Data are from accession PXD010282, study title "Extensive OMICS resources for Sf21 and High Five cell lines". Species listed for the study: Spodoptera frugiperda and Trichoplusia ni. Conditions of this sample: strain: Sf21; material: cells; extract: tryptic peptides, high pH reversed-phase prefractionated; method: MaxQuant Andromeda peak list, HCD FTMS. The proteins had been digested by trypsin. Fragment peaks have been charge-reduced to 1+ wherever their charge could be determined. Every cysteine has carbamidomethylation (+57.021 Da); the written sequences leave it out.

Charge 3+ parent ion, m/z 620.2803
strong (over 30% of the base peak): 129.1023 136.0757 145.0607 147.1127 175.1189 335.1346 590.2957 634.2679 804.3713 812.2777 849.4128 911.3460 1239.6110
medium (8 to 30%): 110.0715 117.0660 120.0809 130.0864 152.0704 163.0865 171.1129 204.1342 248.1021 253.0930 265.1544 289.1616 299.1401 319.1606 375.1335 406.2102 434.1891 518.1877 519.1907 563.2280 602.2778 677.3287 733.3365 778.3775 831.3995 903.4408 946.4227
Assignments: y1 +K at 147.1127, y4 +GAM at 406.2102, y6 +PS at 590.2957, y7 +S at 677.3287, y8 +T at 778.3775, y9 +A at 849.4128, b2 +DH at 253.0930, b7 at 812.2777, b8 +V at 911.3460, y1-H2O at 129.1023, y1-NH3 at 130.0864, y9-H2O at 831.3995, imm H at 110.0715
ID: DHSQDDNVVATSPSGAMK, very strong, 99%
Formula: C74H119N23O31S; Error: +1.5 ppm; Intensity explained: 33%; Cleavages seen: 9 of 17